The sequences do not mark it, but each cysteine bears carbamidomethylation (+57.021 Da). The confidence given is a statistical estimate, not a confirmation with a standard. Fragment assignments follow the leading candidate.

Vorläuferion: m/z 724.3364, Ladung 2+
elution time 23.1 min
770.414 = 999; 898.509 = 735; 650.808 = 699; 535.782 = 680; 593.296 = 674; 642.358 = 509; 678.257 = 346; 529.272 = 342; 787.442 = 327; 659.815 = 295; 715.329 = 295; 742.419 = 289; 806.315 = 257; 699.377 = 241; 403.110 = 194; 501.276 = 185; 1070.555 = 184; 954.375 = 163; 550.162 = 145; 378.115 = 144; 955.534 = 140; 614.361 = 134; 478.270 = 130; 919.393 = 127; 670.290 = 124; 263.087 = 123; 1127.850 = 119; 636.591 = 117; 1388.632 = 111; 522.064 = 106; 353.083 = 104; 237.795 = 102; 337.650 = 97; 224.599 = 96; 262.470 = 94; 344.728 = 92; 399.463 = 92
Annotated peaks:
263.087  y2
378.115  y3
550.162  y5
678.257  y6
806.315  y8
919.393  y9
529.272  b5
642.358  b6
699.377  b7
770.414  b8
898.509  b9
955.534  b10
478.270  b10 2+
1070.555  b11
535.782  b11 2+
593.296  b12 2+
650.808  b13 2+
501.276  a5
614.361  a6
742.419  a8
715.329  p-H2O 2+
403.110  int(GDDD)
Interpretation: RSEGVLGAKGDDDE [0.99]
Modifications: none; Error: -0.3 ppm; Share of listed intensity explained: 79%; Bond coverage: 9 of 13; From protein: Endoplasmic reticulum-Golgi intermediate compartment protein (CTHT_0063020, G0SEA1); Location: 375-388; Taxon: Chaetomium thermophilum

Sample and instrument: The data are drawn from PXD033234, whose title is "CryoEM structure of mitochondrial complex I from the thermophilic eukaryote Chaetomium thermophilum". The sample was prepared from Thermochaetoides thermophila. The sample: material: purified mitochondrial complex I. Proteins were subjected to digestion with trypsin. Precursors were fragmented using HCD; instrument: Orbitrap Fusion Lumos.